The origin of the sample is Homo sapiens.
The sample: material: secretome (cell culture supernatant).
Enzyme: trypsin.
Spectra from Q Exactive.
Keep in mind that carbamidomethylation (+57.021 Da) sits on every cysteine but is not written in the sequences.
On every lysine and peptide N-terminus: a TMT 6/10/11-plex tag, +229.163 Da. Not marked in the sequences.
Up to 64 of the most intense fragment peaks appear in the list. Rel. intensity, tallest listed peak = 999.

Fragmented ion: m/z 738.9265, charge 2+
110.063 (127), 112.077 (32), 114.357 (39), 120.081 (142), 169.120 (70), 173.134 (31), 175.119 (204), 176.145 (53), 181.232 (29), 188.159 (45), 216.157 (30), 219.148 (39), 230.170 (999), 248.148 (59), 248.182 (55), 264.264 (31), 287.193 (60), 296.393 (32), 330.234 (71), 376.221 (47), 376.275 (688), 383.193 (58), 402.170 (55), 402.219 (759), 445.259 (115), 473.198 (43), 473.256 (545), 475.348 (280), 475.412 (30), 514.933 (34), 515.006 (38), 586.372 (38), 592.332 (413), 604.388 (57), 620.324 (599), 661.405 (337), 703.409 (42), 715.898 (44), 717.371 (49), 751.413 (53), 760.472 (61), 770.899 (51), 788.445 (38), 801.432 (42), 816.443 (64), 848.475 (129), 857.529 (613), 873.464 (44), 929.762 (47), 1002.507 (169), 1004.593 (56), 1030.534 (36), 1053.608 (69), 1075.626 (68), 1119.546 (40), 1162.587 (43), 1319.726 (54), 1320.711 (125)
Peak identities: y1 = 376.275, y2 = 475.348, y3 = 604.388, y4 = 661.405, y5 = 760.472, y6 = 857.529, y7 = 1004.593, y8 = 1075.626, b1 = 287.193, b2 = 402.219, b3 = 473.256, b4 = 620.324, b5 = 717.371, b6 = 816.443, b7 = 873.464, b8 = 1002.507, y3-H2O = 586.372, a3 = 445.259, a4 = 592.332, a6 = 788.445, int. PVGE = 383.193, F immonium = 120.081, tag ion = 230.170
Putative peptide: GDAFPVGEVK
Posterior probability: 99%
Error: -0.4 ppm
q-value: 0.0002
Protein match: DNA topoisomerase 3-beta-1 (TOP3B, O95985)
Observed mass: 1475.838 Da